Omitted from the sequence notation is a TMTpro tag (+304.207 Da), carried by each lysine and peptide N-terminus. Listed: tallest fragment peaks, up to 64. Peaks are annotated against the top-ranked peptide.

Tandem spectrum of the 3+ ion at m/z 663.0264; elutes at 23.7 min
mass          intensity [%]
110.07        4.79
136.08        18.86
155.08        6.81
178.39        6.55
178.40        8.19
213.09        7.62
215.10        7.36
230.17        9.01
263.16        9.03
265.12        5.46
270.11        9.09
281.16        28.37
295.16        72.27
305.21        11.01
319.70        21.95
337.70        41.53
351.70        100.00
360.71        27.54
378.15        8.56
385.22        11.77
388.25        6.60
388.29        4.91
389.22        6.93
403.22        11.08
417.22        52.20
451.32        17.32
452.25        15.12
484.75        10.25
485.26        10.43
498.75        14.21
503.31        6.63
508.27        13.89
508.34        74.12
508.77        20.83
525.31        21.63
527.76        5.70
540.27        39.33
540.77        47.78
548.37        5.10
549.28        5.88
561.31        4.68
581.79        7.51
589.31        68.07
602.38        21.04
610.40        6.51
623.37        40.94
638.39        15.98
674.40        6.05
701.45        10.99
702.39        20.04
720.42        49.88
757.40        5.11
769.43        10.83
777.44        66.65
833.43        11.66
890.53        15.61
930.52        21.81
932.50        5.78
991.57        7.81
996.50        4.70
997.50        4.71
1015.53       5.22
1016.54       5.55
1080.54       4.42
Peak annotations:
  110.07 immonium H
  136.08 immonium Y
  155.08 internal-GP
  213.09 internal-PD
  265.12 internal-YT
  270.11 internal-GPD
  295.16 b2 2+
  305.21 cleaved tag
  351.70 b3 2+
  360.71 y4 2+
  389.22 y5 2+
  417.22 b4 2+
  451.32 y1
  452.25 b1
  498.75 b5 2+
  508.34 y2
  525.31 b2-CH4SO
  540.27 b6-H2O 2+
  540.77 b6-H2O 2+ isotope
  549.28 b6 2+
  561.31 a2
  589.31 b2
  623.37 y3
  638.39 b3-CH4SO
  674.40 a3
  702.39 b3
  720.42 y4
  769.43 b4-CH4SO
  777.44 y5
  833.43 b4
  890.53 y6
  932.50 b5-CH4SO
  991.57 y7
  996.50 b5
  997.50 b5 isotope
Proposed peptides:
1) M(ox)HLMYTLGPDGK	firm, 99%
Modifications: oxidation on M1
Mass error: +0.5 ppm
Backbone bonds with an ion: 11 of 11
From protein: H/ACA ribonucleoprotein complex subunit NOP10 (NOP10, Q6Q547)
Protein's organism: Saccharomyces cerevisiae

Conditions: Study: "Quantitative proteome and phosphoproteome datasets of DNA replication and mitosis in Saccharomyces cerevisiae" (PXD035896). Material from Saccharomyces cerevisiae was analysed. Recorded for this sample: strain: W303; material: cells; genotype: wild type; medium: YEPD (yeast extract, peptone, glucose); method: TMT isobaric labelling. The digest was prepared with trypsin. The technique used to fragment the peptides was HCD.